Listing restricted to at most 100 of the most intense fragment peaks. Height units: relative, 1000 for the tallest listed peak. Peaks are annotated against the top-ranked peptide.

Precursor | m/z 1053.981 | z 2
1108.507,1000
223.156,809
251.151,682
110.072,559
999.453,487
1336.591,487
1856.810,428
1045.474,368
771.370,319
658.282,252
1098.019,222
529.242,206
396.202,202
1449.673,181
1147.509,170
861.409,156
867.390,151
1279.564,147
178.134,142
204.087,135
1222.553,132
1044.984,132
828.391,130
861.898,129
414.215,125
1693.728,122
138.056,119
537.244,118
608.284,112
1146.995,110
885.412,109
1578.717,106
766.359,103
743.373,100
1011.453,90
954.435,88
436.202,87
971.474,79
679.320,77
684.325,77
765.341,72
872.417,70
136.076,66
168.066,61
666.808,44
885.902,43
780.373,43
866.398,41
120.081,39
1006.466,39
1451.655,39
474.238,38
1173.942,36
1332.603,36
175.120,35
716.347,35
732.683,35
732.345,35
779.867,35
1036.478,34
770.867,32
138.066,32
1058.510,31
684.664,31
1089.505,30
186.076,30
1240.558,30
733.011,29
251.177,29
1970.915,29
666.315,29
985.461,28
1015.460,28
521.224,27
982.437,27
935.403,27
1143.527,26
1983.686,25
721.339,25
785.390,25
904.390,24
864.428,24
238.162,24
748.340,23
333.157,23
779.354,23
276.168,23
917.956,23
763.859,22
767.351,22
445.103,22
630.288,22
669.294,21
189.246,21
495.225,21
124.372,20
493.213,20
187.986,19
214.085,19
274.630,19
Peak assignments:
175.120,y(1) +R
276.168,y(2) +T
436.202,y(3) +C(cam)
537.244,y(4) +T
608.284,y(5) +A
679.320,y(6) +A
766.359,y(7) +S
867.390,y(8) +T
954.435,y(9) +S
1011.453,y(10) +G
1108.507,y(11) +P
1222.553,y(12) +N
1279.564,y(13) +G
1336.591,y(14) +G
1449.673,y(15) +L
1578.717,y(16) +E
1693.728,y(17) +D
1856.810,y(18) +Y
985.461,y(19)++ +I
251.151,b(2) +HI
414.215,b(3) +Y
529.242,b(4) +D
658.282,b(5) +E
771.370,b(6) +L
828.391,b(7) +G
885.412,b(8) +G
999.453,b(9) +N
1240.558,b(12) +PGS
748.340,y(7)-H2O
716.347,y(15)-H2O++
396.202,b(3)-H2O
982.437,b(9)-NH3
223.156,a(2)
630.288,a(5)
743.373,a(6)
1044.984,prec-H2O++
1045.474,prec-NH3++
521.224,internal IYDE
110.072,imm. H
136.076,imm. Y
Candidates, best first:
#1 HIYDELGGNPGSTSAATC(cam)TR - very strong, 99%
Modifications: carbamidomethylation on C18 | Chemical formula: C86H135N27O33S | From protein: AT-rich interactive domain-containing protein 5B (ARID5B, Q14865) | Order not shown by the fragments: none

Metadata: Source organism: Homo sapiens. The enzyme used for digestion was trypsin. Peptides were fragmented with HCD.